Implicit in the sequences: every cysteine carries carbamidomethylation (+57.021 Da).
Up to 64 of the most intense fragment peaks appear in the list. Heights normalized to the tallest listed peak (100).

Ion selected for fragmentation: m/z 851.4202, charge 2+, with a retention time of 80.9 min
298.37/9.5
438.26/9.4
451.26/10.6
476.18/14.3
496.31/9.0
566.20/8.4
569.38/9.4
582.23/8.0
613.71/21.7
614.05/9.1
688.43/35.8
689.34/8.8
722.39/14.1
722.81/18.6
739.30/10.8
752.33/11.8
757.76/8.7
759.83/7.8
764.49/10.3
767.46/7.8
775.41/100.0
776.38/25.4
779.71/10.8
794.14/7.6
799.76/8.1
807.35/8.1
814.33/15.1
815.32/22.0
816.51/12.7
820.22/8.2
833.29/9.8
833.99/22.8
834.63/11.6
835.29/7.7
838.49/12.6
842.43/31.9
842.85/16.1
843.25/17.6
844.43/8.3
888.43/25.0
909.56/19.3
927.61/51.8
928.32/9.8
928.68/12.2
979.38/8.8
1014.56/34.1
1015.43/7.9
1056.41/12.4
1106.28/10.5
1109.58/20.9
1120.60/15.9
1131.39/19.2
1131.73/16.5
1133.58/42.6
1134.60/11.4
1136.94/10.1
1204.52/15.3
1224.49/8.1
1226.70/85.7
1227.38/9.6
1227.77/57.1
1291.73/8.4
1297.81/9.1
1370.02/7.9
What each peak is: 688.43 [y6], 775.41 [y7], 888.43 [y8], 1226.70 [y11], 614.05 [y11 2+], 1297.81 [y12], 476.18 [b5], 814.33 [b8], 927.61 [b9], 1014.56 [b10], 909.56 [b9-H2O], 842.43 [p-H2O 2+], 689.34 [y6 isotope], 776.38 [y7 isotope], 1015.43 [b10 isotope]
Top hit: SMGEAPQLLSPSEVTR [probable]
Mods: none; Elemental formula: C71H120N20O26S; Monoisotopic mass: 1700.8403 Da; Order not fixed by the main ion series: S1-E4, P6-L8, P11-R16

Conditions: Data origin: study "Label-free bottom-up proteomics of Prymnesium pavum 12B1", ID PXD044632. Sample origin: Prymnesium parvum. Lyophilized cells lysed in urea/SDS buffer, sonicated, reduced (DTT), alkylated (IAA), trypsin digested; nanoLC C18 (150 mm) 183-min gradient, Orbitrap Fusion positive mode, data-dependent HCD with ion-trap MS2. The sample: strain: 12B1; material: lyophilized cell pellet; extract: tryptic peptides (urea/SDS lysate). The peptides result from digestion with trypsin. Recorded with CID fragmentation (instrument: Orbitrap Fusion). Fragment tolerance: 0.5 m/z.